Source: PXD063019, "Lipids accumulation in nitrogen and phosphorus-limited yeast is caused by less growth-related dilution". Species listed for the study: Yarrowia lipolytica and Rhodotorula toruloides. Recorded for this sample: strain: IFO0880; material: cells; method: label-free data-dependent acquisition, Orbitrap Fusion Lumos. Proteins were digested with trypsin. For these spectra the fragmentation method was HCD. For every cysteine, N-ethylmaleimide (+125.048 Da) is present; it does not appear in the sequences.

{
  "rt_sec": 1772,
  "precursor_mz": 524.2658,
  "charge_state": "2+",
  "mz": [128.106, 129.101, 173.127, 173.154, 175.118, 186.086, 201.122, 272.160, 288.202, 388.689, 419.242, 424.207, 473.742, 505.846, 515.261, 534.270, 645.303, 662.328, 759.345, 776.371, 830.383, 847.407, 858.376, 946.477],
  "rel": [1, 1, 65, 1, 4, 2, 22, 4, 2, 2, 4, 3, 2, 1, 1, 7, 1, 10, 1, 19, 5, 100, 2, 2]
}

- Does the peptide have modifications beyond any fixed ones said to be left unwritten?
  None to report.

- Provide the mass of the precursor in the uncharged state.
  The neutral mass is 1046.517 Da, from (m/z − 1.00728) × 2.

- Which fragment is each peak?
  175.118 is y1; 288.202 is y2; 419.242 is y3; 534.270 is y4; 662.328 is y5; 776.371 is y6; 388.689 is y6^2+; 847.407 is y7; 424.207 is y7^2+; 946.477 is y8; 473.742 is y8^2+; 201.122 is b2; 272.160 is b3; 645.303 is y5-17; 759.345 is y6-17; 830.383 is y7-17; 173.127 is a2; 515.261 is prec-18^2+; 186.086 is int. AN

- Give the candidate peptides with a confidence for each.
  #1 TVANQDMIR (confident, 99%)

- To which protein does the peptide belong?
  ribonuclease H (RHTO0S_07e09054g, A0A061B8E0, Rhodotorula toruloides), residues 217 to 225 (not unique: other genes encoding it, 3).

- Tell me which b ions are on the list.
  b2 and b3.

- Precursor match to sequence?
  That is an error of -0.8 ppm, since the calculated m/z is 524.2662.

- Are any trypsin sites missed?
  It has none.